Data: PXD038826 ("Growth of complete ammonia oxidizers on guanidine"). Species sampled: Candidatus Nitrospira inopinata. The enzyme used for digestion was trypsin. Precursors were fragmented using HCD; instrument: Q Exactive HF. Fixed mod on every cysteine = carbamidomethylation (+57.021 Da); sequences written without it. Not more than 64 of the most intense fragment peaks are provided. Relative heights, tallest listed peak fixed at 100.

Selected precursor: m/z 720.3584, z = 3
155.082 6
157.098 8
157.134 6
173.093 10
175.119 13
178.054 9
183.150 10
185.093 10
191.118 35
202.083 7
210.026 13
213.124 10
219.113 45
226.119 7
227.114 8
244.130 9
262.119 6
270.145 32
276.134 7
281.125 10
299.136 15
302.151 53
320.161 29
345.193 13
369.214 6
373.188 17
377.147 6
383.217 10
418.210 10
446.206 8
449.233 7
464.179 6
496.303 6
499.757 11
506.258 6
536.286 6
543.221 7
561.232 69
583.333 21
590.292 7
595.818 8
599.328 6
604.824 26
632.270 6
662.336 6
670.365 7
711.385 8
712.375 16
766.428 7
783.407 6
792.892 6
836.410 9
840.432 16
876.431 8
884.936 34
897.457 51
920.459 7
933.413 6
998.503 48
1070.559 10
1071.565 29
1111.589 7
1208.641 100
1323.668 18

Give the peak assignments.
y2 +HA	227.11
y3 +R	383.22
y4 +I	496.30
y5 +S	583.33
y6 +E	712.38
y7 +A	783.41
y8 +G	840.43
y9 +G	897.46
y9^2	449.23
y10 +T	998.50
y10^2	499.76
y11 +L	1111.59
y12 +P	1208.64
y12^2	604.82
y13 +D	1323.67
y13^2	662.34
y15^2 +NF	792.89
y17^2 +PS	884.94
y18^2 +A	920.46
b2 +FA	219.11
b3 +T	320.16
y12-H2O^2	595.82
y17-NH3^2	876.43
b3-H2O	302.15
b4-H2O	373.19
b9-H2O	933.41
a2	191.12
int. AT-H2O	155.08
int. PS-CO	157.10
int. AT	173.09
int. PS	185.09
int. SN	202.08
int. ATA-H2O	226.12
int. ATA	244.13
int. NF	262.12
int. TAP	270.15
int. PSN-H2O	281.13
int. PSN	299.14
int. PLTG	369.21
int. NFD	377.15
int. PSNF	446.21
int. SNFD	464.18
int. PSNFD	561.23

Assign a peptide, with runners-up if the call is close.
  FATAPSNFDPLTGGAESIRHA | very high

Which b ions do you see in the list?
b2 and b3.

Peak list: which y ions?
y2, y3, y4, y5, y6, y7, y8, y9, y10, y11, y12, y13, y15, y17 and y18.

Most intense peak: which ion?
m/z 1208.641: y12, the last 12 residues (PLTGGAESIRHA), charge 1+.

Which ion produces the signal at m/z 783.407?
The ion at m/z 783.407 is y7, corresponding to the last 7 residues (AESIRHA), charge 1+.